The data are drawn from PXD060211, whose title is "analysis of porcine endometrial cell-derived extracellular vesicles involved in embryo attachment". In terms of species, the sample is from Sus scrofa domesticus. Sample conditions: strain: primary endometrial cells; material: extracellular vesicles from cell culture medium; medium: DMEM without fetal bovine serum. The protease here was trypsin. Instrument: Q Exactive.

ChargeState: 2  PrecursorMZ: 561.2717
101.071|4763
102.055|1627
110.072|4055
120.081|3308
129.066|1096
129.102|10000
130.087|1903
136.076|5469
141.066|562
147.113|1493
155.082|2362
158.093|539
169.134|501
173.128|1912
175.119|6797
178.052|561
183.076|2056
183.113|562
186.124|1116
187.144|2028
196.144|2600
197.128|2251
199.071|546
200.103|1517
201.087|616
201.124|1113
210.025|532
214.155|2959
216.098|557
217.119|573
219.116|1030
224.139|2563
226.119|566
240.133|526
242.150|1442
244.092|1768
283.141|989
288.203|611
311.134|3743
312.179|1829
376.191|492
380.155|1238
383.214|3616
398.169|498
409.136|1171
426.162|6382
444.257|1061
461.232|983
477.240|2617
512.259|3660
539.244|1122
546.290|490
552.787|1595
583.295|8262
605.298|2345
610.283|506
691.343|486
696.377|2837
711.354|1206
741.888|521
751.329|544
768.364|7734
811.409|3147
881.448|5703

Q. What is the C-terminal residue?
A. R = arginine.

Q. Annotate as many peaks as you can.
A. 175.119 y1 +R, 312.179 y2 +H, 383.214 y3 +A, 512.259 y4 +E, 583.295 y5 +A, 696.377 y6 +L, 811.409 y7 +D, 183.076 b2 +[Gln->pyro-Glu]-QA, 311.134 b3 +Q, 426.162 b4 +D, 539.244 b5 +L, 610.283 b6 +A, 158.093 y1-NH3, 461.232 y8-H2O^2, 409.136 b4-NH3, 155.082 a2, 283.141 a3, 398.169 a4, 101.071 imm(Q), 102.055 imm(E), 110.072 imm(H)

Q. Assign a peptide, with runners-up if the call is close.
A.
- [Gln->pyro-Glu]-QAQDLAEAHR (confidence 0.99)
Probable co-eluting peptide: QLIYQTNSR/2 at m/z 561.80, with 242.150 b2, 376.191 y3, 477.240 y4, 605.298 y5, 768.364 y6, 881.448 y7